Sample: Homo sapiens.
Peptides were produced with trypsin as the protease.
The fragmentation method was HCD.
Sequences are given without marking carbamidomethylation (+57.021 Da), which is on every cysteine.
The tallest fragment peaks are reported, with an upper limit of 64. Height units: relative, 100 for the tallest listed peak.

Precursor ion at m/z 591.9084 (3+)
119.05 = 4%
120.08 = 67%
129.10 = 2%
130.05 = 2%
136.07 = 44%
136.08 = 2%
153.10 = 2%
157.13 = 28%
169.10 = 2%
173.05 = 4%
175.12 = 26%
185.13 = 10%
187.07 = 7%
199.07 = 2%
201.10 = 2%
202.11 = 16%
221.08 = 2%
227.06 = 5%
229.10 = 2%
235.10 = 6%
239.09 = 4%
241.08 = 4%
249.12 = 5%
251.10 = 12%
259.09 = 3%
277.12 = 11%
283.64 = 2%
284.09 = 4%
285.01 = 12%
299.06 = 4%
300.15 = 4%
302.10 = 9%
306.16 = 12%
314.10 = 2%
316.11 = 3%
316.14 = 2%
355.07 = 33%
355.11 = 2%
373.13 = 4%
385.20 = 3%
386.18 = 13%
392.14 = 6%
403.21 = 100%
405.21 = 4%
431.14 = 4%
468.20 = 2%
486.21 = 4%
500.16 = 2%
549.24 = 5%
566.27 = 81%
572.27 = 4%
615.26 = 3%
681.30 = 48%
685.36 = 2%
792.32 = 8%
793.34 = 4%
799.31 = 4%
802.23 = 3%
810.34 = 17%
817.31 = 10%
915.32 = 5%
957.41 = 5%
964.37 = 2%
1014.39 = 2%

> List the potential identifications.
  ALDGEESDFEDYPMR	99%

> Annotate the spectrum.
120.08 (immonium F), 136.07 (immonium Y), 157.13 (a2), 173.05 (int(DG)), 175.12 (y1), 185.13 (b2), 187.07 (int(GE)), 201.10 (int(PM-CO)), 202.11 (y3^2), 229.10 (int(PM)), 241.08 (int(EE-H2O)), 249.12 (int(FE-CO)), 259.09 (int(EE)), 277.12 (int(FE)), 283.64 (y4^2), 284.09 (int(DGE-H2O)), 300.15 (b3), 302.10 (int(DGE)), 306.16 (y2), 316.11 (int(GEE)), 385.20 (y3-H2O), 386.18 (y3-NH3), 392.14 (int(DFE)), 403.21 (y3), 431.14 (int(DGEE)), 468.20 (b5-H2O), 486.21 (b5), 549.24 (y4-NH3), 566.27 (y4), 681.30 (y5), 792.32 (y6-H2O), 799.31 (b8-H2O), 810.34 (y6), 817.31 (b8), 957.41 (y7)

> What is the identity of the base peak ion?
mz=403.21; ion=y3; description=the last 3 residues (PMR), charge 1+

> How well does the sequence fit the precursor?
The calculated value is m/z 591.9139, and the resulting error is -9.3 ppm.

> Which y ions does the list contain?
y1, y2, y3, y4, y5, y6 and y7.

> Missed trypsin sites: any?
None were missed.